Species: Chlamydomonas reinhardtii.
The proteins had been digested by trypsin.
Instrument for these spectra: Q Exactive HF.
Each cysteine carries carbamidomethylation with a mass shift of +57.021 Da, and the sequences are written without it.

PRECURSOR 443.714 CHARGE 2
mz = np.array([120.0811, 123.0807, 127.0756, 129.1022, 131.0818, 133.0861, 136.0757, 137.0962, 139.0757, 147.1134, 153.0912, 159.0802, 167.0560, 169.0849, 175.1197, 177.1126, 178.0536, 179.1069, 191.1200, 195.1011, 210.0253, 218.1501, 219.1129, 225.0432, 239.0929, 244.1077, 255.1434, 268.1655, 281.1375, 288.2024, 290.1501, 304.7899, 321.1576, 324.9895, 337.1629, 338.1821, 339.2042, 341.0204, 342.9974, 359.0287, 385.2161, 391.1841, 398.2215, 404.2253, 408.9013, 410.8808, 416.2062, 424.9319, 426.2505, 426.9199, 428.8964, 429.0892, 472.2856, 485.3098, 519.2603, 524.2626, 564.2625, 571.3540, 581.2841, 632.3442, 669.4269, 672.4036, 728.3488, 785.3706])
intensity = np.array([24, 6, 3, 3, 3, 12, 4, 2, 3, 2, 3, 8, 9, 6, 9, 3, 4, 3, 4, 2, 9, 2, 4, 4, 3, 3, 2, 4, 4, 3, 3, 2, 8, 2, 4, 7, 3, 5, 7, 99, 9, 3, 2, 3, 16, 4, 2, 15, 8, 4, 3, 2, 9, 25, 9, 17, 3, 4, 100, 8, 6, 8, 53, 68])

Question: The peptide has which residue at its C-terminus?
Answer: R, arginine.

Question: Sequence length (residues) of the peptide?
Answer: Number of residues: 7.

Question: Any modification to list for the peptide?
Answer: No, nothing to report.

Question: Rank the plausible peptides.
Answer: TGFGWYR, probability 99%

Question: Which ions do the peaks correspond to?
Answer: 175.1197 y1, 338.1821 y2, 524.2626 y3, 581.2841 y4, 728.3488 y5, 785.3706 y6, 321.1576 y2-NH3, 564.2625 y4-NH3, 131.0818 a2, 244.1077 int GW, 120.0811 immonium F, 136.0757 immonium Y